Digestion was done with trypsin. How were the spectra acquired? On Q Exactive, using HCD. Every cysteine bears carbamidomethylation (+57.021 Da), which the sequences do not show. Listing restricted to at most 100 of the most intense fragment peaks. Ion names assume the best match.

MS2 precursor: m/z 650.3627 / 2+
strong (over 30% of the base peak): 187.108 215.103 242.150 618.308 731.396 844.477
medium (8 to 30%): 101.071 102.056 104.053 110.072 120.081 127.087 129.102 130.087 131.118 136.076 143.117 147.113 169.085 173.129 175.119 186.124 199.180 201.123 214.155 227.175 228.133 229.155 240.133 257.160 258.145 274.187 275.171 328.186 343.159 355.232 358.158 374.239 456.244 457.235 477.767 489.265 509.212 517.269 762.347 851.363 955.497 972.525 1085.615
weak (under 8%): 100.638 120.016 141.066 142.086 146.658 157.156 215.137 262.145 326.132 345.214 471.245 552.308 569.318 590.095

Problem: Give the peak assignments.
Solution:
y1 +K 147.113
y2 +Q 275.171
y3 +V 374.239
y4 +D 489.265
y5 +E 618.308
y6 +I 731.396
y7 +L 844.477
y8 +Q 972.525
y9 +L 1085.615
b2 +DV 215.103
b3 +L 328.186
b4 +Q 456.244
y1-H2O 129.102
y1-NH3 130.087
y2-H2O 257.160
y2-NH3 258.145
y8-NH3 955.497
y8-H2O++ 477.767
b5-NH3 552.308
a2 187.108
internal LI-CO 199.180
internal LQ-CO 214.155
internal LI 227.175
internal VQ 228.133
internal LQ 242.150
internal DVQ 343.159
internal LQL 355.232
internal IED 358.158
internal LIED 471.245
imm(Q) 101.071
imm(E) 102.056

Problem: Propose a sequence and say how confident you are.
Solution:
1. DVLQLIEDVQK (confidence 99%)

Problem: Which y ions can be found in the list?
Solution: y1, y2, y3, y4, y5, y6, y7, y8 and y9.

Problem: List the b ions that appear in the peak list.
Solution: b2, b3 and b4.